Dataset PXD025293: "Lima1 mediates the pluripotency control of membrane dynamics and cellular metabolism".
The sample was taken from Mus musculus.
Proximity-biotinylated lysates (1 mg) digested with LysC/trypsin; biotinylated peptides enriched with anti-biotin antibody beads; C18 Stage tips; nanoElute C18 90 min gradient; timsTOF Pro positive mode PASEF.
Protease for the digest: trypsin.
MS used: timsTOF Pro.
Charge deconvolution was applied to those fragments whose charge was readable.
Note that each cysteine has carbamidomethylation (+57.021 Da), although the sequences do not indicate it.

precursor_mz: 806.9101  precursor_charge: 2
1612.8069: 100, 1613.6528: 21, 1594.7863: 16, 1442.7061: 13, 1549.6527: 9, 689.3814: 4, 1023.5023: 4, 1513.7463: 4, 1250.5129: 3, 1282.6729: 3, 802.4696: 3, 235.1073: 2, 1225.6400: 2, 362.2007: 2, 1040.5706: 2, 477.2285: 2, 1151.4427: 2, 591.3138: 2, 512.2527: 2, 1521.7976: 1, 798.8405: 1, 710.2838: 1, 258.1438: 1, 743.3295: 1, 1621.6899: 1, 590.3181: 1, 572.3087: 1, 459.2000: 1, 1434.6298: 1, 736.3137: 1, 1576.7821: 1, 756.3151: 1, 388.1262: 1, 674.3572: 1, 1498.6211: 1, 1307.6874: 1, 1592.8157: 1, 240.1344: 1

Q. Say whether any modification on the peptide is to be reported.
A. No, none.

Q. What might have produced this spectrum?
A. {"VACGANHTLVLDSQK": "99%"}

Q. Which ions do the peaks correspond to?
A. 258.1438 -> y2-NH3; 362.2007 -> y3; 459.2000 -> b5; 477.2285 -> y4; 512.2527 -> b10^2+; 572.3087 -> y5-H2O; 590.3181 -> y5; 689.3814 -> y6; 802.4696 -> y7; 1023.5023 -> b10; 1040.5706 -> y9; 1225.6400 -> y11; 1282.6729 -> y12; 1442.7061 -> y13; 1513.7463 -> y14; 1612.8069 -> p

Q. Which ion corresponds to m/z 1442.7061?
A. m/z 1442.7061 corresponds to y13, i.e. the last 13 residues (CGANHTLVLDSQK), charge 1+.

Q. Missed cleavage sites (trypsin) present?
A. Count: 0.

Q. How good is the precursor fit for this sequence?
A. The computed m/z is 806.9092; the error is therefore +1.1 ppm.